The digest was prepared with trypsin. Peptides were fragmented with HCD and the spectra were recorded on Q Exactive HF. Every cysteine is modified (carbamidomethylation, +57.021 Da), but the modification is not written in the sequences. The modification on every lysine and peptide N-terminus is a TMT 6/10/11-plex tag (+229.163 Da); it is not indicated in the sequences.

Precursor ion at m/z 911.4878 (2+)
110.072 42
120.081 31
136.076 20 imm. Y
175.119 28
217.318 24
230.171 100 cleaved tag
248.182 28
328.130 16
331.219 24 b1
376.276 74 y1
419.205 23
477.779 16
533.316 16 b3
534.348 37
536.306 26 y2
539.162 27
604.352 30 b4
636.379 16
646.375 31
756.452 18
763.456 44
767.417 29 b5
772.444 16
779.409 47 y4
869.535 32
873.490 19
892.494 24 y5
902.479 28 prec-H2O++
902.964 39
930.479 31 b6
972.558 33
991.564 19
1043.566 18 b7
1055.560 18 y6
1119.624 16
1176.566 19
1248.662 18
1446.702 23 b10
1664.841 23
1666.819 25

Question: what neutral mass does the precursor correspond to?
Neutral mass = 2 × (m/z − 1.00728) = 1820.961 Da.

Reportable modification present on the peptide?
None to report.

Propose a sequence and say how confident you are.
{"TTTAYYIGWCK": "99%"}

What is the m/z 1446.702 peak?
The signal at m/z 1446.702 is annotated b10: the first 10 residues (TTTAYYIGWC), charge 1+.

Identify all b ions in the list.
b1, b3, b4, b5, b6, b7 and b10.

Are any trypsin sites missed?
No missed sites.